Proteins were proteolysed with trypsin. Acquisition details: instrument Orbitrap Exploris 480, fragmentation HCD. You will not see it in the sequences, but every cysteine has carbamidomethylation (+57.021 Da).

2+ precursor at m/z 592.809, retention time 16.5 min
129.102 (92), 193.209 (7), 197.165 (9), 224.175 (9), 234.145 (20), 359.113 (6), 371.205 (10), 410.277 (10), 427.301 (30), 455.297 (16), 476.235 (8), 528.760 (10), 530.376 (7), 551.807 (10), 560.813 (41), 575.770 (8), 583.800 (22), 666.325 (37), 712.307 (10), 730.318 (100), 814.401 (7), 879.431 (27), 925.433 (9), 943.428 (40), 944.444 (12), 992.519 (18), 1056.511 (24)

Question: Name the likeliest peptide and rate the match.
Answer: KLNVPM[+15.9949]DHSK - 99%

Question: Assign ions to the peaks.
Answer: {"234.145": "y2+", "371.205": "y3+", "730.318": "y6+", "943.428": "y8+", "1056.511": "y9+", "528.760": "y9++", "455.297": "b4+", "476.235": "b8++", "129.102": "y1-H2O+", "712.307": "y6-H2O+", "879.431": "y8-CH4SO+", "992.519": "y9-CH4SO+", "224.175": "b2-H2O+", "427.301": "a4+", "583.800": "precursor-H2O++"}

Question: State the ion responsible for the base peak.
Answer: m/z 730.318 corresponds to y6+, i.e. the last 6 residues (PMDHSK), charge 1+.

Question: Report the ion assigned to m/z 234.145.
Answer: Ion y2+ is the peak at m/z 234.145: the last 2 residues (SK), charge 1+.

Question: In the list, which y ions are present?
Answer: y2, y3, y6, y8 and y9.